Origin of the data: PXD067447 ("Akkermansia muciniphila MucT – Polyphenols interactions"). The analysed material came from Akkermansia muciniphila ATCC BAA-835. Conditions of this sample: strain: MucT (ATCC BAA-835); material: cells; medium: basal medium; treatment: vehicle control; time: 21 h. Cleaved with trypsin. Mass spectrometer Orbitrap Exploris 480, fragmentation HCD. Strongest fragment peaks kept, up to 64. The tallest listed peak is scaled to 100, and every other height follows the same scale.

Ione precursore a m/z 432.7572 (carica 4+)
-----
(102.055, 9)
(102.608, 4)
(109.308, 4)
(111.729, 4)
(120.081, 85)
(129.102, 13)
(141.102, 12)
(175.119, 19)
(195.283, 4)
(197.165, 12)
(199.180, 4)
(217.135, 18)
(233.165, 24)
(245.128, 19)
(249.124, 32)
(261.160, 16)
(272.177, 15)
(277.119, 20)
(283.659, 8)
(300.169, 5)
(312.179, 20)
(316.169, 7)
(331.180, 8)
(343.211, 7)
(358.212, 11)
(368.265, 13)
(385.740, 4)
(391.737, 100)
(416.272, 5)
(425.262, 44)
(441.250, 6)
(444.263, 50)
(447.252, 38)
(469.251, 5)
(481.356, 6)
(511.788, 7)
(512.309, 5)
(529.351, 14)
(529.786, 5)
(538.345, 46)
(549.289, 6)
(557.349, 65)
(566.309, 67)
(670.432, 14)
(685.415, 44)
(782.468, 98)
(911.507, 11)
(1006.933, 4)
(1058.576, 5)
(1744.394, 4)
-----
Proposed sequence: KMALILFEPFIIHR, very strong
Elemental formula: C84H134N20O17S; Theoretical neutral mass: 1726.9957 Da; Explained intensity: 77%; Backbone bonds with an ion: 11 of 13; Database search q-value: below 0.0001; Stretches of unproven order: K1-A3
Identified fragments:
y1+ 175.12
y2+ 312.18
y3+ 425.26
y4+ 538.35
y5+ 685.42
y5++ 343.21
y6+ 782.47
y6++ 391.74
y7+ 911.51
y8+ 1058.58
b3+ 331.18
b4+ 444.26
b5+ 557.35
b6+ 670.43
y4-NH3++ 261.16
y7-H2O++ 447.25
a4+ 416.27
a5+ 529.35
int. PF-CO 217.14
int. PF 245.13
int. FE-CO 249.12
int. FE 277.12
int. MAL 316.17
int. PFI 358.21
imm E 102.06
imm F 120.08